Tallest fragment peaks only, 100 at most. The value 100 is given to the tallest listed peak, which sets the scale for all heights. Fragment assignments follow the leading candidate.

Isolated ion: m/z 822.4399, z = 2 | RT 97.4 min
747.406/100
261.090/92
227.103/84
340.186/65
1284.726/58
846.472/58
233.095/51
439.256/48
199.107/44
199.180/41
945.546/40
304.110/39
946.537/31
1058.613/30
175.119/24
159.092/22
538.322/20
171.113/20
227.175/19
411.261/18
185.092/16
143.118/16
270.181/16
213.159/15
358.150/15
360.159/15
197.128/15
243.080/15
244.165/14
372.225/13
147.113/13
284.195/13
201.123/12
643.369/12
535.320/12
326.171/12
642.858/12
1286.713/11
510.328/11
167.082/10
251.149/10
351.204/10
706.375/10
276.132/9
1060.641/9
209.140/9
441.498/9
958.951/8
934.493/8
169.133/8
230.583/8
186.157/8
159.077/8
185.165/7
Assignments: {"y1 +K": 147.113, "y3 +GF": 351.204, "y5 +LA": 535.320, "y7 +PD": 747.406, "y8 +V": 846.472, "y9 +V": 945.546, "y10 +L": 1058.613, "y12 +PE": 1284.726, "y12++": 642.858, "b2 +EM": 261.090, "b3 +V": 360.159, "b2-H2O": 243.080, "a2": 233.095, "internal-AGF": 276.132, "internal-VPE": 326.171, "internal-PEL": 340.186, "internal-VPEL": 439.256, "internal-PELVV": 538.322}
Suggested sequence: EMVPELVVPDLAGFK
Est. probability: 0.99
Mods: none
Theoretical neutral mass: 1642.8640 Da
Precursor error: +0.7 ppm
Backbone bonds with an ion: 9 of 14
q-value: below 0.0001
Organism: Bos taurus
Neutral mass: 1642.865 Da

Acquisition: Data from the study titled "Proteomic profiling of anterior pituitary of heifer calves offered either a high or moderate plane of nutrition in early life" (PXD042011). organism=Bos taurus. Experimental condition: material: anterior pituitary; time: 21 weeks of age. The digesting enzyme was trypsin. Acquisition: HCD on Q Exactive HF.